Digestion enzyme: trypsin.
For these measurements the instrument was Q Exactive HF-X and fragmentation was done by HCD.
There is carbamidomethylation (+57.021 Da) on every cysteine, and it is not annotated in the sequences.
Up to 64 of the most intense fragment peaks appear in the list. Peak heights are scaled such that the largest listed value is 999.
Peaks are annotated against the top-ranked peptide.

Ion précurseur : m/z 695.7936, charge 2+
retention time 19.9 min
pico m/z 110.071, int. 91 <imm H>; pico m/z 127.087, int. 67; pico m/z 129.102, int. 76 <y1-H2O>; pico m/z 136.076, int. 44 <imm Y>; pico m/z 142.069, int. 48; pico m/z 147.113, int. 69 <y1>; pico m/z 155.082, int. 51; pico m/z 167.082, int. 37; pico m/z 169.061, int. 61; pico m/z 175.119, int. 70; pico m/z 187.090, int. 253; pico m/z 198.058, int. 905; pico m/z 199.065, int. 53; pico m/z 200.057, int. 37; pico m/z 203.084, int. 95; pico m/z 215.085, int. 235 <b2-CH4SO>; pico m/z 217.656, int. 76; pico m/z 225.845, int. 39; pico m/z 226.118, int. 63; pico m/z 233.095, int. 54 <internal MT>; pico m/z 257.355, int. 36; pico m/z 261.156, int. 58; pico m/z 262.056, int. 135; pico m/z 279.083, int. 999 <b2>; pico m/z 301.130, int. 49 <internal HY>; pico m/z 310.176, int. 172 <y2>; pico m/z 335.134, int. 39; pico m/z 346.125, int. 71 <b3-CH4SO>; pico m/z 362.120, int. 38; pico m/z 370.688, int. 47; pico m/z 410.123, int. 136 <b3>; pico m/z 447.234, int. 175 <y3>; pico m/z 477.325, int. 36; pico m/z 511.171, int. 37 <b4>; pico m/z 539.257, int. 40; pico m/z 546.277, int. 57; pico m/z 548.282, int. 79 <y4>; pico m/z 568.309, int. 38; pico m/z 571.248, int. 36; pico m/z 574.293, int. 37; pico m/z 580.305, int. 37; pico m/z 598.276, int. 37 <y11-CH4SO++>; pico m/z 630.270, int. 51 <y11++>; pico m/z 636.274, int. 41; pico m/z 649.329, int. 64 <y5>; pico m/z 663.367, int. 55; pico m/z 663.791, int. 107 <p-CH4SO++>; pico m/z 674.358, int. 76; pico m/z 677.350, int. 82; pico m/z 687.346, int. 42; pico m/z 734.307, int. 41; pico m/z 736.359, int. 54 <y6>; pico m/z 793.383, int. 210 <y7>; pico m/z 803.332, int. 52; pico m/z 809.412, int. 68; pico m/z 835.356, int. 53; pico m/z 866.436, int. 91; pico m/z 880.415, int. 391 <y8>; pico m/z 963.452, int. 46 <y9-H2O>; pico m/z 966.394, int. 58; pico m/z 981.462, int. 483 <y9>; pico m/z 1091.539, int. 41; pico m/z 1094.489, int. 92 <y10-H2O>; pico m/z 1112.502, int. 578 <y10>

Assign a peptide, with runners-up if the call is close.
MM[+15.9949]MTSGSTTHYK, very likely

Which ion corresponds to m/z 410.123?
The ion at m/z 410.123 is b3, corresponding to the first 3 residues (MMM), charge 1+.

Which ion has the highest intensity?
The m/z 279.083 peak is b2, meaning the first 2 residues (MM), charge 1+.

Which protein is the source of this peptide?
ADP/ATP translocase (A0A0F7SX68), residues 244 to 255.